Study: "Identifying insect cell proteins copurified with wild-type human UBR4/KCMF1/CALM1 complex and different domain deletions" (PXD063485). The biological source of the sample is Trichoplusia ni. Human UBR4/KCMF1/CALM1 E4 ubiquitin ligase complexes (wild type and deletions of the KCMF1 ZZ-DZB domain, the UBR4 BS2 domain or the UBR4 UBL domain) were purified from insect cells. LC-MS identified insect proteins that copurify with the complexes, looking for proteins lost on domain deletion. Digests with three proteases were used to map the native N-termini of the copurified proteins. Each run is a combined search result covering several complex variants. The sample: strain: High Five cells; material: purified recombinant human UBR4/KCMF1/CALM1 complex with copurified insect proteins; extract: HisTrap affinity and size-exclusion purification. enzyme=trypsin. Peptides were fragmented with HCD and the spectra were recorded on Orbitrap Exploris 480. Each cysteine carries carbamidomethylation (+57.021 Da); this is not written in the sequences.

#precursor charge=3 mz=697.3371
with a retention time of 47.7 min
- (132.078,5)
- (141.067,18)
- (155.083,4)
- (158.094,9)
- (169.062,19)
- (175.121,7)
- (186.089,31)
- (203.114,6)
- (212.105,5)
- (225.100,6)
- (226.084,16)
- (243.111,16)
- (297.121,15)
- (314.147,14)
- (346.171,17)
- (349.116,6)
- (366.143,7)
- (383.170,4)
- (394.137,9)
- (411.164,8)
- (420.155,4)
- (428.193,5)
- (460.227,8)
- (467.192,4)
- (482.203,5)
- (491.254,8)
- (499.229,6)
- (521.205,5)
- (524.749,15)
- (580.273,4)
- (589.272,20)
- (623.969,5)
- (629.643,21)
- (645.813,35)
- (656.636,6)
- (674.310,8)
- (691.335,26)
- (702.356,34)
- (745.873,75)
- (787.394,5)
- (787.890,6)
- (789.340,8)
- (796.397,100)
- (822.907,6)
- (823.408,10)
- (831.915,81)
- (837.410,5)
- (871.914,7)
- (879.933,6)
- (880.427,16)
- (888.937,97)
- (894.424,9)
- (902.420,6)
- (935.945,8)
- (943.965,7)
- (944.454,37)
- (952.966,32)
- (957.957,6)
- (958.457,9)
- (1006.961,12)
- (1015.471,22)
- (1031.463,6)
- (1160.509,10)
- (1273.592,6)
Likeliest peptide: ANQNATSLLEELDAERCR [99%]
Mods: only the fixed ones
Formula: C83H140N28O33S
Calculated mass: 2088.9858 Da
Precursor error: +1.7 ppm
Matched intensity: 80%
Cleavages seen: 13 of 17
Source protein: Ankyrin repeat domain-containing protein 17 isoform X1 (LOC113496677, A0A7E5VUF2)
Taxon: Trichoplusia ni
Observed mass: 2088.989 Da
Assigned peaks: 158.094 = a2 | 169.062 = b2-NH3 | 175.121 = y1 | 186.089 = b2 | 243.111 = internal-NQ | 297.121 = b3-NH3 | 314.147 = b3 | 346.171 = y5^2+ | 411.164 = b4-NH3 | 428.193 = b4 | 460.227 = y7^2+ | 482.203 = b5-NH3 | 491.254 = y3 | 499.229 = b5 | 524.749 = y8^2+ | 589.272 = y9^2+ | 645.813 = y10^2+ | 674.310 = y5-NH3 | 691.335 = y5 | 702.356 = y11^2+ | 745.873 = y12^2+ | 787.394 = y13-H2O^2+ | 787.890 = y13-NH3^2+ | 789.340 = y6-NH3 | 796.397 = y13^2+ | 822.907 = y14-H2O^2+ | 823.408 = y14-NH3^2+ | 831.915 = y14^2+ | 879.933 = y15-H2O^2+ | 880.427 = y15-NH3^2+ | 888.937 = y15^2+ | 902.420 = y7-NH3 | 943.965 = y16-H2O^2+ | 944.454 = y16-NH3^2+ | 952.966 = y16^2+ | 958.457 = b17^2+ | 1031.463 = y8-NH3 | 1160.509 = y9-NH3 | 1273.592 = y10-NH3